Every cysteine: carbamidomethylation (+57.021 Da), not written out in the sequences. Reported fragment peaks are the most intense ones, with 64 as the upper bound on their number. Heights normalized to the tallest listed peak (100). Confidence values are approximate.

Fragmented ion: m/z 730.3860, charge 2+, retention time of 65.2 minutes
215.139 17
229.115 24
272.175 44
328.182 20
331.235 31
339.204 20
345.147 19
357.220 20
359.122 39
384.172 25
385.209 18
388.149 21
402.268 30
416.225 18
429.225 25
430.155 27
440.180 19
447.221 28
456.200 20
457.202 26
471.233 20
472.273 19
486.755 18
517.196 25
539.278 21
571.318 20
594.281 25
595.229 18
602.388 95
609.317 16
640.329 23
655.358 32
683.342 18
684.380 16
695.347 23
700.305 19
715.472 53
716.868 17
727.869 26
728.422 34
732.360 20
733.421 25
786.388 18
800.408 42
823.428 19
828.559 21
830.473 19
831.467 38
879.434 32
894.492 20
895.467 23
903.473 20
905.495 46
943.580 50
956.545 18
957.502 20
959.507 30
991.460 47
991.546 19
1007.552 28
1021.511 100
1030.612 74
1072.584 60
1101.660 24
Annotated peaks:
| m/z | ion |
|---|---|
| 331.235 | y3 |
| 402.268 | y4 |
| 602.388 | y6 |
| 715.472 | y7 |
| 828.559 | y8 |
| 943.580 | y9 |
| 1030.612 | y10 |
| 1101.660 | y11 |
| 359.122 | b3 |
| 430.155 | b4 |
| 517.196 | b5 |
| 388.149 | int. NASD |
Peptide call: DENASDLLSLAALK (99%)
Modified residues: none; Chemical formula: C62H106N16O24; Calculated mass: 1458.7566 Da; Neutral mass: 1458.757 Da; Order taken from the database: D1-N3, S9-L10, A12-K14

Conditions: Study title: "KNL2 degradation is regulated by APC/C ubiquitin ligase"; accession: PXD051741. Sample from Arabidopsis thaliana. Experimental condition: extract: IgG bead affinity purification, in-gel tryptic digest. The protein sample was treated with trypsin for digestion. Run on maXis.